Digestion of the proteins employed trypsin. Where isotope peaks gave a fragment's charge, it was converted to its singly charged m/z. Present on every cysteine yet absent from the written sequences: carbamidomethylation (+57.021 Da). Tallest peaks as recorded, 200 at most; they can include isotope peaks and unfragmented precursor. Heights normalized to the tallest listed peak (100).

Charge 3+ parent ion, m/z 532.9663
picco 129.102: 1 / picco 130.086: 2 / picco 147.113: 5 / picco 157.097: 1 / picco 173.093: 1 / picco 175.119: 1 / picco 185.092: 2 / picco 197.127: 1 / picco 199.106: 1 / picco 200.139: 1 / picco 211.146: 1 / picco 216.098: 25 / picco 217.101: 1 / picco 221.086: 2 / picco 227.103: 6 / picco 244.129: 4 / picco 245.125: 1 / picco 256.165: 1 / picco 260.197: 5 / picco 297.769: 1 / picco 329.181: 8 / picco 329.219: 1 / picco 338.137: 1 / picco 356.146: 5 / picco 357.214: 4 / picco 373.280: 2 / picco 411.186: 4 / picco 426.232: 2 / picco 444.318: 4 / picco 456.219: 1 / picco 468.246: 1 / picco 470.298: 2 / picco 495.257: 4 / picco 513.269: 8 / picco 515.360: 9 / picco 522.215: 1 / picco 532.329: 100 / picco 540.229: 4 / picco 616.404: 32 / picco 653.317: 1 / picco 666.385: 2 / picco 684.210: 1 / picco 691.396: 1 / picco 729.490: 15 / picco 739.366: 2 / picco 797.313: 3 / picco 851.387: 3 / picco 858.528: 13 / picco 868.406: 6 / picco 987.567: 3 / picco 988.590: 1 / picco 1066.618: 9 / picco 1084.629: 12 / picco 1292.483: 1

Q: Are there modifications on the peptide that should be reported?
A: No, none.

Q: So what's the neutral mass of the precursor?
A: (m/z − 1.00728) × 3 = 1595.877 Da.

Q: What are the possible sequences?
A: TNLPSPEELTAAIIK (confidence 99%)

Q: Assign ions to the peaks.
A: 147.11 y1, 260.20 y2, 373.28 y3, 444.32 y4, 515.36 y5, 616.40 y6, 729.49 y7, 858.53 y8, 987.57 y9, 1084.63 y10, 691.40 y13^2, 216.10 b2, 329.18 b3, 426.23 b4, 513.27 b5, 739.37 b7, 868.41 b8, 129.10 y1-H2O, 130.09 y1-NH3, 1066.62 y10-H2O, 495.26 b5-H2O, 851.39 b8-NH3, 157.10 internal-PS-CO, 173.09 internal-TA, 185.09 internal-PS, 199.11 internal-PE-CO, 211.15 internal-LP, 227.10 internal-PE, 244.13 internal-TAA, 256.17 internal-AAI, 338.14 internal-PEE-H2O, 356.15 internal-PEE, 357.21 internal-LTAA, 411.19 internal-PSPE, 540.23 internal-PSPEE, 653.32 internal-PSPEEL, 217.10 b2+i

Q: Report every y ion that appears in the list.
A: y1, y2, y3, y4, y5, y6, y7, y8, y9, y10 and y13.

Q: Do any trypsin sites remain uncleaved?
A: None were missed.

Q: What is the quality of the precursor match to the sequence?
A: m/z calculated: 532.9663. Resulting error: 0.0 ppm.